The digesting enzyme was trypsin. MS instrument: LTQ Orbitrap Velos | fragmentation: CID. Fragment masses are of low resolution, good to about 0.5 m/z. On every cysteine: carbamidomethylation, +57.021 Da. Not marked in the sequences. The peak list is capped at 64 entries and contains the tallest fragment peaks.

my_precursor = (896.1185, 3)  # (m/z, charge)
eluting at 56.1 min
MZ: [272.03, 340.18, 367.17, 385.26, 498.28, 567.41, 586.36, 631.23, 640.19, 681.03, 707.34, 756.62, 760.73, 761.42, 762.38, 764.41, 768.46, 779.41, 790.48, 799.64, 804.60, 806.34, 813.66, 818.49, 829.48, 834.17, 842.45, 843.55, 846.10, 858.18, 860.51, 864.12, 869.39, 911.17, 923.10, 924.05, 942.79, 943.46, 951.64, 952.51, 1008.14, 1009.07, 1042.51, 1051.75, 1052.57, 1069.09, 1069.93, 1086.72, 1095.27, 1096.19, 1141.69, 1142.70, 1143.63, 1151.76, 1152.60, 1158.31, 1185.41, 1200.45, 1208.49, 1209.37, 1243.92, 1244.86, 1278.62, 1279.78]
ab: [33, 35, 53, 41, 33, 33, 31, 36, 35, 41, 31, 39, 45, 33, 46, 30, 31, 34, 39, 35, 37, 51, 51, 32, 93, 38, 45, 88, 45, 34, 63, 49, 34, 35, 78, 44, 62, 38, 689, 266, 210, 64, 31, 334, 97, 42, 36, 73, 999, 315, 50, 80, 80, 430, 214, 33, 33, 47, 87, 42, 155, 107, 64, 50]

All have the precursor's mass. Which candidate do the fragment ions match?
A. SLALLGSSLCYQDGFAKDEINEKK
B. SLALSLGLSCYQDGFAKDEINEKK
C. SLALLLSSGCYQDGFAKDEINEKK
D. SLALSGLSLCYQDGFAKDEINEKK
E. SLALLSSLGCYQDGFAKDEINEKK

E
b and y ions matched to peaks: 15 for A, 14 for B, 16 for C, 13 for D and 18 for E.

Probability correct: 99%
Explained peaks:
b3: 272.03
b4: 385.26
b5: 498.28
b6-H2O: 567.41
y5: 631.23
y13(2+): 761.42
y22(3+): 829.48
y15(2+): 923.10
y16(2+): 951.64
y17(2+): 1008.14
y18(2+): 1051.75
y19(2+): 1095.27
y20(2+): 1151.76
y21(2+): 1208.49
y22(2+): 1243.92
y11: 1278.62
y11 M+1: 1279.78